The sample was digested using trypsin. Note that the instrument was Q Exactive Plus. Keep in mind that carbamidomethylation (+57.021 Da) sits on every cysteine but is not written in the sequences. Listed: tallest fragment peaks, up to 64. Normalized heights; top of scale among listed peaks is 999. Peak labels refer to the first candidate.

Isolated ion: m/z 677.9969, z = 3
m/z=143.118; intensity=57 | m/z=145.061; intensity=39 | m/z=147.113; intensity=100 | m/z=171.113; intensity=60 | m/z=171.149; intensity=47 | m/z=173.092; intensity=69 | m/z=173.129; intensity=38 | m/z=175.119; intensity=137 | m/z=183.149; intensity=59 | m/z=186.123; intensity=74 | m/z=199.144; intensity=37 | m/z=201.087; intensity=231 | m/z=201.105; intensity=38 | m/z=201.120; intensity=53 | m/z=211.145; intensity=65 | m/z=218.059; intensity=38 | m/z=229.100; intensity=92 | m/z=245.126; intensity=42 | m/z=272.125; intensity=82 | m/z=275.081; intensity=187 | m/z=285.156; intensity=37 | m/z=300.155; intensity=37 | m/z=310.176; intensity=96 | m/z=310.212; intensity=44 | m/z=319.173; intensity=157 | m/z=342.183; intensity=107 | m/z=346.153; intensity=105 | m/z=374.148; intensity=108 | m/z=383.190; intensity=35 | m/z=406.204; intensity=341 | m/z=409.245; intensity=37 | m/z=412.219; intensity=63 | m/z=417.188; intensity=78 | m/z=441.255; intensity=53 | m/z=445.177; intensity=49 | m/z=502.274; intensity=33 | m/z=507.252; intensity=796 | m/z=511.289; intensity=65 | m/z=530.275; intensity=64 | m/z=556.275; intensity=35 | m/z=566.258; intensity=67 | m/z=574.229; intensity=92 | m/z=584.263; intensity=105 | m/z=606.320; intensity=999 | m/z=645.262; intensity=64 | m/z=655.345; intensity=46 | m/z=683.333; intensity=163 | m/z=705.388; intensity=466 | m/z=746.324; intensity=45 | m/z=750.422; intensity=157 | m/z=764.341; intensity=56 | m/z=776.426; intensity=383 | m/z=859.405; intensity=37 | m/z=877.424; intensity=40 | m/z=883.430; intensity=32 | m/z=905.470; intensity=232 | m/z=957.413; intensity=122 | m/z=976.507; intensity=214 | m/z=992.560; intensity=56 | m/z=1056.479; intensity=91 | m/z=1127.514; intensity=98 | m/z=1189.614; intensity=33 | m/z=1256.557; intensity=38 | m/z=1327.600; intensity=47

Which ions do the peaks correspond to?
mz,ion
175.12,y1 +R
319.17,y3 +GS
406.20,y4 +S
507.25,y5 +T
606.32,y6 +V
705.39,y7 +V
776.43,y8 +A
905.47,y9 +E
976.51,y10 +A
1189.61,y13 +GGV
584.26,b7
683.33,b8 +V
957.41,b11 +CGG
1056.48,b12 +V
1127.51,b13 +A
1256.56,b14 +E
1327.60,b15 +A
245.13,y2-NH3
566.26,b7-H2O
145.06,a2
556.28,a7
655.35,a8
143.12,int(VA-CO)
171.11,int(VA)
171.15,int(VV-CO)
173.09,int(AE-CO)
183.15,int(PL-CO)
199.14,int(VV)
201.09,int(AE)
211.15,int(PL)
218.06,int(CG)
272.13,int(AEA)
275.08,int(CGG)
285.16,int(GGVA)
300.16,int(VAE)
310.21,int(PLV)
374.15,int(VCGG)

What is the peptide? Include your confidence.
GDSGGPLVCGGVAEAVVTSGSR
Match confidence: 99%
Other possibilities: none close

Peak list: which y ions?
y1, y3, y4, y5, y6, y7, y8, y9, y10 and y13.

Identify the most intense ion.
The peak at m/z 606.320 is y6: the last 6 residues (VTSGSR), charge 1+.